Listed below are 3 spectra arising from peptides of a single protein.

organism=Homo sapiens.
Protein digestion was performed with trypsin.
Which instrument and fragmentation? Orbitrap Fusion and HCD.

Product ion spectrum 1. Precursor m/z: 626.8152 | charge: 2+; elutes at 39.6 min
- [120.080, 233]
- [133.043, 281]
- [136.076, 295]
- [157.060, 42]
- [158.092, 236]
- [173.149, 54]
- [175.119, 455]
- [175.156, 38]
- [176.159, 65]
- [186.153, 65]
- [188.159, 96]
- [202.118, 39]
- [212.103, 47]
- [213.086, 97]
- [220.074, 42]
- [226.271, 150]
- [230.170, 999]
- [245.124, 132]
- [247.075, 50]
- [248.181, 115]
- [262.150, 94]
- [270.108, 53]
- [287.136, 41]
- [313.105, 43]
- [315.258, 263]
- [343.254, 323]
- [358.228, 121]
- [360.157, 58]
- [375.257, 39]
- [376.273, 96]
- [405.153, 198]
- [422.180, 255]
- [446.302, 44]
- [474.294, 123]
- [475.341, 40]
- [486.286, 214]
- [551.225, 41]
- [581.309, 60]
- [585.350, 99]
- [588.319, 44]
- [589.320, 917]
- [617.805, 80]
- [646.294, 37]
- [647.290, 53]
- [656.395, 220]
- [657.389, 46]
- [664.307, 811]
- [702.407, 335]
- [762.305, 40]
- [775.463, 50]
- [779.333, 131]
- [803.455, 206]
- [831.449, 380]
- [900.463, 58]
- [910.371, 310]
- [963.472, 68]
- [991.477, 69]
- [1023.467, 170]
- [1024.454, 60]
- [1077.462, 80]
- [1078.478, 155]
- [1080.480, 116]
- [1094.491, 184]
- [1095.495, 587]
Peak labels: y1 175.119, y2 262.150, y3 422.180, y4 551.225, y5 664.307, y6 779.333, y7 910.371, b1 343.254, b2 474.294, b3 589.320, b4 702.407, b5 831.449, b6 991.477, y1-NH3 158.092, y2-NH3 245.124, y3-NH3 405.153, y5-H2O 646.294, y6-NH3 762.305, a1 315.258, a2 446.302, a5 803.455, precursor-H2O 2+ 617.805, internal MD 247.075, internal MDL 360.157, imm. C(cam) 133.043, whole tag 230.170
Suggested sequence: [TMT6plex]-LMDLEC[Carbamidomethyl]SR, 99%

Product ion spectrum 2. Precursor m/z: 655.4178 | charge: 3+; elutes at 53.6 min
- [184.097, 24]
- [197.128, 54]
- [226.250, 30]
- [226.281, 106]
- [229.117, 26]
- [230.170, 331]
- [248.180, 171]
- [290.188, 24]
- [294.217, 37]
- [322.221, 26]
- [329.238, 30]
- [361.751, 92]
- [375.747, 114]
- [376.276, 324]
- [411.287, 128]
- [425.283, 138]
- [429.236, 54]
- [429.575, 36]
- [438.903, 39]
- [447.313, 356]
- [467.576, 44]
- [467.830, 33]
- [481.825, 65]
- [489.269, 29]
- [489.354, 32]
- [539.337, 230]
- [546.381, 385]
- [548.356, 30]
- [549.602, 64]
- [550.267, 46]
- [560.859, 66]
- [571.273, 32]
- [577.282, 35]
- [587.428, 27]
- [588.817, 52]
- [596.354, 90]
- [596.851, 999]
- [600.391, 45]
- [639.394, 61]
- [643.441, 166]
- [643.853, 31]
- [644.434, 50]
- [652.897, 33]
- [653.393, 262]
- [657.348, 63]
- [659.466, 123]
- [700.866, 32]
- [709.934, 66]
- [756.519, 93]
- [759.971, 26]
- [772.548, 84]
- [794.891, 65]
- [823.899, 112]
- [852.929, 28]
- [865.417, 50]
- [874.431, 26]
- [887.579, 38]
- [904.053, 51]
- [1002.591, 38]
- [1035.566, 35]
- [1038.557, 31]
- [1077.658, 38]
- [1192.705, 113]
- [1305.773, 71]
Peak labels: y1 376.276, y2 447.313, y3 546.381, y4 659.466, y5 772.548, y6 887.579, b1 587.428, b1 2+ 294.217, b2 2+ 375.747, b3 2+ 425.283, b4 2+ 481.825, b5 2+ 539.337, b6 1192.705, b6 2+ 596.851, b7 1305.773, b7 2+ 653.393, b8 2+ 709.934, internal LD 229.117, whole tag 230.170
Suggested sequence: [TMT6plex]-K[TMT6plex]YVLDDLIVAK[TMT6plex], 99%

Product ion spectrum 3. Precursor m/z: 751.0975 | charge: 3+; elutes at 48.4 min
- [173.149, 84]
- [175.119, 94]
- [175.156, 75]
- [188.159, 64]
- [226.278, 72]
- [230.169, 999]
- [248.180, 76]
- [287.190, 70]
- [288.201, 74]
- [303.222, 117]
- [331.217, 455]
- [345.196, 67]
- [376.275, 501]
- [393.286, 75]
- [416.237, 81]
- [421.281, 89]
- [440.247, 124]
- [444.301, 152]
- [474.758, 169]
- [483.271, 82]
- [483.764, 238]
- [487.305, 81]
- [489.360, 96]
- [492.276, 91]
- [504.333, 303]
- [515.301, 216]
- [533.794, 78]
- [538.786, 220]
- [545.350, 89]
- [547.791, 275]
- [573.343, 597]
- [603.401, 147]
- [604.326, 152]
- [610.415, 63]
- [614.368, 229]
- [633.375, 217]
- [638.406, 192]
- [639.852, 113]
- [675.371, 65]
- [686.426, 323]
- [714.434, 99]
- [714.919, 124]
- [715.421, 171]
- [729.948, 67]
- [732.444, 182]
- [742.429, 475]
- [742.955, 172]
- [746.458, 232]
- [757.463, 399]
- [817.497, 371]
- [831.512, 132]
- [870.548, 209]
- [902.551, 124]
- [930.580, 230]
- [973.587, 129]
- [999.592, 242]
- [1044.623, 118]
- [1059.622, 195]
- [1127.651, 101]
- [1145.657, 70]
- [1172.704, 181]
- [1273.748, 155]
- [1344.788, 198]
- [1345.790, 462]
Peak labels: y1 376.275, y2 489.360, y3 603.401, y4 732.444, y5 831.512, y6 902.551, y7 973.587, y8 1044.623, b1 345.196, b2 416.237, b3 515.301, b4 614.368, b5 742.429, b6 2+ 440.247, b7 2+ 483.764, b8 2+ 547.791, b10 2+ 639.852, b11 2+ 675.371, y4-H2O 714.434, y4-NH3 715.421, b7-H2O 2+ 474.758, b8-H2O 2+ 538.786, whole tag 230.169
Suggested sequence: [TMT6plex]-DAVVQHSQLAAAVENLK[TMT6plex], 99%

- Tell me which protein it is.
  Exocyst complex component 3 (EXOC3, O60645).

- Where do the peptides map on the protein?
  DAVVQHSQLAAAVENLK (101-117), LMDLECSR (145-152), KYVLDDLIVAK (284-294).

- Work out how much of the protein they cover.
  Covered residues: 36/745 (5%).